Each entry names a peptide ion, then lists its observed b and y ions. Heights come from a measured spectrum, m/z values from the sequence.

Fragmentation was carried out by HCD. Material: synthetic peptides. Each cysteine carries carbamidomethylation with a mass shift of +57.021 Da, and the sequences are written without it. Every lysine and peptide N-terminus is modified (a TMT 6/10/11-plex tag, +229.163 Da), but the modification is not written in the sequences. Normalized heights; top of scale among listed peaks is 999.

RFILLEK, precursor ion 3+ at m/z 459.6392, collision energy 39
193.64 460 b_1(2+)
267.17 250 b_2(2+)
323.72 220 b_3(2+)
376.28 659 y_1
380.26 210 b_4(2+)
386.27 170 b_1
436.80 100 b_5(2+)
501.32 120 b_6(2+)
505.32 999 y_2
533.34 140 b_2
618.40 649 y_3
646.42 190 b_3
731.49 340 y_4
759.51 190 b_4
872.59 90 b_5
991.64 40 y_6
1001.63 80 b_6

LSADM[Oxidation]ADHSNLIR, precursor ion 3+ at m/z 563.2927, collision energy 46
175.12 529 y_1
288.20 80 y_2
343.25 270 b_1
370.21 70 y_6(2+)
401.29 70 y_3
427.73 20 y_7(2+)
430.29 320 b_2
463.25 10 y_8(2+)
501.32 240 b_3
515.33 210 y_4
602.36 559 y_5
616.35 999 b_4
739.42 280 y_6
763.39 30 b_5
854.45 60 y_7
925.48 30 y_8
949.45 30 b_7

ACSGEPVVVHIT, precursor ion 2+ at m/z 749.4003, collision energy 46
301.21 70 b_1
370.21 10 y_3
461.24 90 b_2
548.27 100 b_3
605.29 190 b_4
734.33 999 b_5
831.39 260 b_6
930.46 390 b_7
1029.52 130 b_8
1128.59 10 b_9

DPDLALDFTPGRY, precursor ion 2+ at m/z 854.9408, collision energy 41
182.08 30 y_1
338.18 60 y_2
395.20 100 y_3
492.26 420 y_4
593.30 90 y_5
740.37 999 y_6
741.40 579 b_5
764.40 20 b_12(2+)
854.48 90 b_6
855.40 140 y_7
968.48 60 y_8
969.51 460 b_7
1116.58 50 b_8
1217.63 20 b_9

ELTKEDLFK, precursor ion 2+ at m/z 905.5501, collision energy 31
359.21 310 b_1
376.28 310 y_1
523.34 100 y_2
587.84 340 b_6(2+)
636.43 939 y_3
717.92 130 b_8(2+)
726.45 529 y_8(2+)
751.46 140 y_4
1059.65 160 b_5
1174.67 999 b_6
1287.76 110 b_7
1434.82 350 b_8

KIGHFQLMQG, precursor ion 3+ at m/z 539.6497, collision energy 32
204.10 110 y_2
294.22 10 b_1(2+)
335.14 30 y_3
379.27 20 b_3(2+)
447.80 380 b_4(2+)
521.33 430 b_5(2+)
585.36 999 b_6(2+)
587.43 10 b_1
641.91 470 b_7(2+)
707.43 100 b_8(2+)

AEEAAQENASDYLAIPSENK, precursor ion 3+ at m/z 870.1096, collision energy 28
376.28 20 y_1
402.23 200 y_5(2+)
458.77 30 y_6(2+)
490.32 50 y_2
559.29 20 b_3
619.36 20 y_3
630.33 40 b_4
701.37 80 b_5
706.39 40 y_4
803.45 999 y_5
829.43 110 b_6
916.53 100 y_6
958.47 80 b_7
987.57 100 y_7
1072.51 40 b_8
1100.65 20 y_8
1143.55 50 b_9
1230.58 20 b_10
1345.61 80 b_11
1508.67 20 b_12
1692.79 10 b_14

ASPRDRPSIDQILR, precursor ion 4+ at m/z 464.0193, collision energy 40
175.12 789 y_1
288.20 370 y_2
301.21 210 b_1
304.85 30 b_6(3+)
321.20 80 b_4(2+)
337.20 60 b_7(3+)
366.21 50 b_8(3+)
378.71 150 b_5(2+)
388.24 330 b_2
401.29 230 y_3
403.90 30 b_9(3+)
442.24 999 b_10(3+)
456.76 60 b_6(2+)
471.27 20 y_8(2+)
484.93 230 b_11(3+)
489.28 40 y_12(3+)
505.29 50 b_7(2+)
518.29 50 y_13(3+)
522.62 30 b_12(3+)
529.35 440 y_4
548.81 40 b_8(2+)
549.32 90 y_9(2+)
560.32 30 b_13(3+)
605.35 40 b_9(2+)
606.84 40 y_10(2+)
644.37 330 y_5
662.86 290 b_10(2+)
726.89 100 b_11(2+)
756.42 50 b_5
757.46 60 y_6
844.49 60 y_7
941.54 110 y_8

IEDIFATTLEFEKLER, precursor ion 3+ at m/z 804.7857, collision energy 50
175.12 200 y_1
304.16 30 y_2
343.25 140 b_1
417.25 30 y_3
472.30 120 b_2
587.32 999 b_3
700.41 300 b_4
774.50 30 y_4
847.48 130 b_5
918.51 50 b_6
1019.56 10 b_7
1050.61 20 y_6
1179.66 20 y_7
1393.79 10 y_9